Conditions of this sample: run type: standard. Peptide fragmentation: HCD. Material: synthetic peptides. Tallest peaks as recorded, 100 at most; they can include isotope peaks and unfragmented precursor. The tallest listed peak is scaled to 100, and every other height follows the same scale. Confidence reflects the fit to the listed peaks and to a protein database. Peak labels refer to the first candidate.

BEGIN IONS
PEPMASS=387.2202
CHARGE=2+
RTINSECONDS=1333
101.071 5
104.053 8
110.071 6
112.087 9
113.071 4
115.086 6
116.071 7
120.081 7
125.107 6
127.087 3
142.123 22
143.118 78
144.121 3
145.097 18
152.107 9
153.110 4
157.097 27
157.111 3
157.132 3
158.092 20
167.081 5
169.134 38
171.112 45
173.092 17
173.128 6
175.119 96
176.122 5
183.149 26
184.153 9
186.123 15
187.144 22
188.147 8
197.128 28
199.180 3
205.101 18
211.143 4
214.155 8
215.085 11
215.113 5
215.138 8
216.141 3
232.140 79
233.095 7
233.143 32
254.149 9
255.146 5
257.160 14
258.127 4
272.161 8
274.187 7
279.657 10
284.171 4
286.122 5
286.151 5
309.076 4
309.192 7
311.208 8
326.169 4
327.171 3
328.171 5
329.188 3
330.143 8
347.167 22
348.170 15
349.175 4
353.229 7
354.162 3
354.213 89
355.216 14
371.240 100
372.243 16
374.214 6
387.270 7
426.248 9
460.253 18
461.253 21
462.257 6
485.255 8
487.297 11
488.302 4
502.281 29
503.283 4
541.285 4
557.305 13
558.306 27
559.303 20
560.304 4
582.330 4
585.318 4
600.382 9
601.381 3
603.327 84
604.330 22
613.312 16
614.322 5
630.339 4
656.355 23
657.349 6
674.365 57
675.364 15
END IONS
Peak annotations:
- 175.119: y1+ +R
- 274.187: y2+ +V
- 371.240: y3+ +P
- 502.281: y4+ +M
- 603.327: y5+ +T
- 674.365: y6+ +A
- 171.112: b2+ +VA
- 272.161: b3+ +T
- 158.092: y1-NH3+
- 257.160: y2-NH3+
- 353.229: y3-H2O+
- 354.213: y3-NH3+
- 485.255: y4-NH3+
- 585.318: y5-H2O+
- 656.355: y6-H2O+
- 254.149: b3-H2O+
- 143.118: a2+
- 145.097: int(AT-CO)
- 169.134: int(PV-CO)
- 173.092: int(AT)
- 197.128: int(PV)
- 205.101: int(TM-CO)
- 215.085: int(TM-H2O)
- 233.095: int(TM)
- 328.171: int(MPV)
- 104.053: immonium M
- 112.087: immonium R-NH3
- 144.121: a2+ M+1
- 176.122: y1+ M+1
- 355.216: y3-NH3+ M+1
- 372.243: y3+ M+1
- 503.283: y4+ M+1
- 604.330: y5+ M+1
- 675.364: y6+ M+1
Call: VATMPVR - secure
Monoisotopic mass: 772.4265 Da
Precursor error: -0.9 ppm
Bond coverage: 6 of 6
Neutral mass: 772.426 Da